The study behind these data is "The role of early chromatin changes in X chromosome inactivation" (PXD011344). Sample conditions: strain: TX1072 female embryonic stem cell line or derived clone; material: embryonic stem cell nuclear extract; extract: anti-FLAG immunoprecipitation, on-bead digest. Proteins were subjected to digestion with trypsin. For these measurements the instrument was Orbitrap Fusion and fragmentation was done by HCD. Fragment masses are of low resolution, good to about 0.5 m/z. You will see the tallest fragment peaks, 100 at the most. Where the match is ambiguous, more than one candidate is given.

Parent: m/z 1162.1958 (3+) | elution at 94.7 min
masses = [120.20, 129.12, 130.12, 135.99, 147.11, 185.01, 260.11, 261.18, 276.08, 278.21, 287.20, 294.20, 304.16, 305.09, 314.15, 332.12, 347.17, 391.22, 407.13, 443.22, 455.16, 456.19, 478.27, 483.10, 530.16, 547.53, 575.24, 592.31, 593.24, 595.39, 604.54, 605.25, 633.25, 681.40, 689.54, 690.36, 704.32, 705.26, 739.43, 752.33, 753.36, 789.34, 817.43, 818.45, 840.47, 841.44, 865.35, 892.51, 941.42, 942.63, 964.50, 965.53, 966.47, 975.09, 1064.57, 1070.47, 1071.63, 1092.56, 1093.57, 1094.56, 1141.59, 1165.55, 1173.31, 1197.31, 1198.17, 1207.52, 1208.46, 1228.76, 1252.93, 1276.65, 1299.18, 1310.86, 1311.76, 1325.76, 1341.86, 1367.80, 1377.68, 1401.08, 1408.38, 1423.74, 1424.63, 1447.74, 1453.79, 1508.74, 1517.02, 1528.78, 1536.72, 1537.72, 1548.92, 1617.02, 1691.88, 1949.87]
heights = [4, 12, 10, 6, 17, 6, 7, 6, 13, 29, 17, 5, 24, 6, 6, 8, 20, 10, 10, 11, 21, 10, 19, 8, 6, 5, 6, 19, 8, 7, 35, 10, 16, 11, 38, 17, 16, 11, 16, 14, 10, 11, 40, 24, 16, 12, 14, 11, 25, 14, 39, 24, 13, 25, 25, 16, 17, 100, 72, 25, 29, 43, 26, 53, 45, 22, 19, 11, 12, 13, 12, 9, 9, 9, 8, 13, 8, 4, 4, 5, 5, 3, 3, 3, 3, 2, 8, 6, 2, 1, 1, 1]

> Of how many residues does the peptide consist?
It contains 30 residues.

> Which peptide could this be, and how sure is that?
FRCPEALFQPSFLGM(ox)ESC(triox)GIHETTFNSIMK, 0.90

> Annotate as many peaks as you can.
129.12 is y1-H2O | 147.11 is y1 | 260.11 is y2-H2O | 276.08 is a2 | 278.21 is y2 | 287.20 is b2-NH3 | 304.16 is b2 | 391.22 is y3 | 407.13 is b3 | 478.27 is y4 | 575.24 is y5-NH3 | 592.31 is y5 | 593.24 is y5 iso1 | 604.54 is y10 2+ | 605.25 is a5 | 633.25 is b5 | 689.54 is y12 2+ | 704.32 is b6 | 739.43 is y6 | 817.43 is b7 | 818.45 is b7 iso1 | 840.47 is y7 | 941.42 is y8 | 964.50 is b8 | 965.53 is b8 iso1 | 975.09 is y17 2+ | 1064.57 is a9 | 1070.47 is y9 | 1092.56 is b9 | 1093.57 is b9 iso1 | 1197.31 is y21 2+ | 1207.52 is y10 | 1208.46 is y10 iso1 | 1276.65 is b11 | 1325.76 is y23-H2O 2+ | 1377.68 is y12 | 1423.74 is b12 | 1424.63 is b12 iso1 | 1508.74 is a13 | 1528.78 is y13 | 1536.72 is b13 | 1537.72 is b13 iso1